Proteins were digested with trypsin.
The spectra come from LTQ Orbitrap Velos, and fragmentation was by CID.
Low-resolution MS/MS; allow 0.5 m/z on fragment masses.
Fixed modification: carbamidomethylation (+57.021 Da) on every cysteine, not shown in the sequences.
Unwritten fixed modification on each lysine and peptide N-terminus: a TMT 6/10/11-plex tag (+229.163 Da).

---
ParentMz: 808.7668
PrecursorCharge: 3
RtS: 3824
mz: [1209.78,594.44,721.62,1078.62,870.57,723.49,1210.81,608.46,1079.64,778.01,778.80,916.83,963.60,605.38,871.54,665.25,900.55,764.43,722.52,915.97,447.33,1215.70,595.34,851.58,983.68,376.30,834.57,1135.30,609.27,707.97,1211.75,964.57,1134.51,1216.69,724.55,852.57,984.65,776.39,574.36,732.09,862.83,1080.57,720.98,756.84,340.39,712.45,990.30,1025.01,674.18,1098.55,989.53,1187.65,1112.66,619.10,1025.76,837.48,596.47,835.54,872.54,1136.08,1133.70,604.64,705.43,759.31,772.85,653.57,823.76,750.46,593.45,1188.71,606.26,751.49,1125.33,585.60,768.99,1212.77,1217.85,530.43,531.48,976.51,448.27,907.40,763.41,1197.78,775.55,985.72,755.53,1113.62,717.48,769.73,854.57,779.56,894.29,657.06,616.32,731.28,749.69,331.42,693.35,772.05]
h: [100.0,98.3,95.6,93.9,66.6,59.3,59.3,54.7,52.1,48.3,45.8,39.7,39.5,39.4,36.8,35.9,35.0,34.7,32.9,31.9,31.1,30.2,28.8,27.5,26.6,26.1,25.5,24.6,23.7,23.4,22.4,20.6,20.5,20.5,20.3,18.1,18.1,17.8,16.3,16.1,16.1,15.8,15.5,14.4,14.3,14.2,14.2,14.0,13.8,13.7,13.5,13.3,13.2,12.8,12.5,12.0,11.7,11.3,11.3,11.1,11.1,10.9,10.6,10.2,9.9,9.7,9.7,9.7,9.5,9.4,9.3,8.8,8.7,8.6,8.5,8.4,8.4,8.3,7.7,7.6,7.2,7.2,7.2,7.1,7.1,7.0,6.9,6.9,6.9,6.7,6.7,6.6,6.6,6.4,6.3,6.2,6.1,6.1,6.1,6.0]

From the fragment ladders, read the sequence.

The precursor m/z of 808.7668 at charge 3+ translates to a neutral mass of 2423.279 Da.

The y series is read from the C-terminus and starts from water plus a proton (19.018):
y1 376.30: +357.28 = K(+229.16)
y2 447.33: +71.03 = A
y3 594.44: +147.11 = F
y4 723.49: +129.05 = E
y5 870.57: +147.08 = F
y6 983.68: +113.11 = L/I
y7 1112.66: +128.98 = E
y8 1209.78: +97.12 = P
From the end of the y ladder to the whole peptide (MH+): 1214.51 = unidentified residues

Beginning at a proton (1.007), read the b ions from the N-terminus:
b(n) 574.36: +573.35 = unidentified residues
b(n) 834.57: +260.21 = tentatively E + M, or F + L/I, or L/I + M(+15.99), or P + Y, order unknown
b(n) 963.60: +129.03 = E
b(n) 1078.62: +115.02 = D
b(n) 1215.70: +137.08 = H

Reading, N- to C-terminus: <573.35><260.21>EDHPELFEFAK (unresolved stretches are given as masses). L = Leu or Ile.

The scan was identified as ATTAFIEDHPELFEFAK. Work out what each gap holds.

Gap 573.35 -> (+229.16)-ATTA (573.333)
Gap 260.21 -> FI (260.152)
Peptide mass: 2423.278 Da (calculated).

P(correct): 99%
Peak identities: y1+ = 376.30 | y2+ = 447.33 | y2+ isotope = 448.27 | b4+ = 574.36 | y3+ = 594.44 | y3+ isotope = 595.34 | y8++ = 605.38 | b9++ = 608.46 | b10++ = 657.06 | y9++ = 674.18 | y4-H2O+ = 705.43 | b11-H2O++ = 712.45 | b11++ = 721.62 | y4+ = 723.49 | y4+ isotope = 724.55 | b12-H2O++ = 768.99 | b12++ = 778.01 | b6+ = 834.57 | b6+ isotope = 835.54 | b13++ = 851.58 | y5+ = 870.57 | y5+ isotope = 871.54 | b14++ = 915.97 | b7+ = 963.60 | b7+ isotope = 964.57 | y6+ = 983.68 | y6+ isotope = 984.65 | b15++ = 989.53 | b16++ = 1025.01 | b8+ = 1078.62 | b8+ isotope = 1079.64 | y7+ = 1112.66 | y7+ isotope = 1113.62 | y8+ = 1209.78 | y8+ isotope = 1210.81 | b9+ = 1215.70 | b9+ isotope = 1216.69